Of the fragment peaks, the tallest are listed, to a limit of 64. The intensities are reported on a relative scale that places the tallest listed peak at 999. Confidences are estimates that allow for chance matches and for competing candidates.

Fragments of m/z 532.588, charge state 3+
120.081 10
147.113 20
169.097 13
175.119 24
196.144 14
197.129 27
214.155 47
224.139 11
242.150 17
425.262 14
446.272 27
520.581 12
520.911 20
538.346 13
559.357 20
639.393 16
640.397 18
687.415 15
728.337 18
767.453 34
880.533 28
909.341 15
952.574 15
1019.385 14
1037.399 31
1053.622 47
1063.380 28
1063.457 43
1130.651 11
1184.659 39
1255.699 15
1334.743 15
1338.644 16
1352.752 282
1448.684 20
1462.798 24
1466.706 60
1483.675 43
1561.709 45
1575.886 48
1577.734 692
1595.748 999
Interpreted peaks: 175.119 y1, 446.272 y4, 559.357 y5, 687.415 y6, 1338.644 y11, 1466.706 y12, 909.341 b7, 1037.399 b8, 1448.684 y12-H2O, 1019.385 b8-H2O, 1595.748 parent
Candidate: EQWANLEQLSAIR, carrying a calcium ion in place of two protons (+37.947 Da) at an undetermined site (toss-up)

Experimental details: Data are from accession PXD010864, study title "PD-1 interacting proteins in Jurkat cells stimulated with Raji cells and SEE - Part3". The material is from Homo sapiens. Sample conditions: strain: Jurkat T cells with Raji B cells; material: cell lysate; extract: Strep-Tactin affinity purification of PD-1 complexes. Cleaved with trypsin. Acquired on Orbitrap Fusion Lumos. Fragment m/z values are singly charged equivalents where a charge could be assigned, and as recorded otherwise.